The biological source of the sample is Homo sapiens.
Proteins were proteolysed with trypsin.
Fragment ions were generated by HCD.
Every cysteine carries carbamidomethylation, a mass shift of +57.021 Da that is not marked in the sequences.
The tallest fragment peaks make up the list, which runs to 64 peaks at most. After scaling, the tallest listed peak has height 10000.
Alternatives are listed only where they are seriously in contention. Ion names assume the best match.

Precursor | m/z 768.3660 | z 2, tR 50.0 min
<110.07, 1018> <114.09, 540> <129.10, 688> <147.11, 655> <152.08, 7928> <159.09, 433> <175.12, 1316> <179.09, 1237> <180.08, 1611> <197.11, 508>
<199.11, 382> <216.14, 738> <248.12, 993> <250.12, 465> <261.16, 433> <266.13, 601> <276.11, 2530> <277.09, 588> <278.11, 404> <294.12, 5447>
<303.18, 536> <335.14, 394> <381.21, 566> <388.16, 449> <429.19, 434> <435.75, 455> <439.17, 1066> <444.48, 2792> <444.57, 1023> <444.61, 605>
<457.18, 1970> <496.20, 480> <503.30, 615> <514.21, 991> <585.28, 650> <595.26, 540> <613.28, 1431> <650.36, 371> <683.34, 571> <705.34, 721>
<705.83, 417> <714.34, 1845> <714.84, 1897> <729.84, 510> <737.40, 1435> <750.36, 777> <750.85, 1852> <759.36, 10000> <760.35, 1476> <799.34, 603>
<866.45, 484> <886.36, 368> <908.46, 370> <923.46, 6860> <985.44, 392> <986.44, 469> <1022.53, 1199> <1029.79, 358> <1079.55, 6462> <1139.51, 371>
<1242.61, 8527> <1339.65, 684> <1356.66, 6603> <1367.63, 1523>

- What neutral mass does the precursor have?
  1534.717 Da = 2 × (m/z − 1.00728).

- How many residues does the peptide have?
  Number of residues: 13.

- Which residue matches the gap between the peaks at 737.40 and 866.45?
  The gap comes to 129.05. The residue that fits is glutamate (E), residue mass 129.04.

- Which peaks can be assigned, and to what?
  110.07 [imm H] | 152.08 [a1] | 175.12 [y1] | 180.08 [b1] | 250.12 [int. NY-CO] | 266.13 [a2] | 276.11 [b2-H2O] | 277.09 [b2-NH3] | 278.11 [int. NY] | 294.12 [b2] | 303.18 [y2] | 335.14 [int. NYG] | 429.19 [a3] | 439.17 [b3-H2O] | 457.18 [b3] | 496.20 [b4-H2O] | 503.30 [y4] | 514.21 [b4] | 585.28 [a5] | 595.26 [b5-H2O] | 613.28 [b5] | 650.36 [y5] | 737.40 [y6] | 759.36 [precursor-H2O^2] | 799.34 [b7] | 866.45 [y7] | 923.46 [y8] | 1022.53 [y9] | 1079.55 [y10] | 1242.61 [y11] | 1356.66 [y12]

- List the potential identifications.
  [+42.0106]-HNYGVGESFTVQR - 99%

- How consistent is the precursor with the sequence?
  m/z (calc) = 768.3655; error = +0.6 ppm.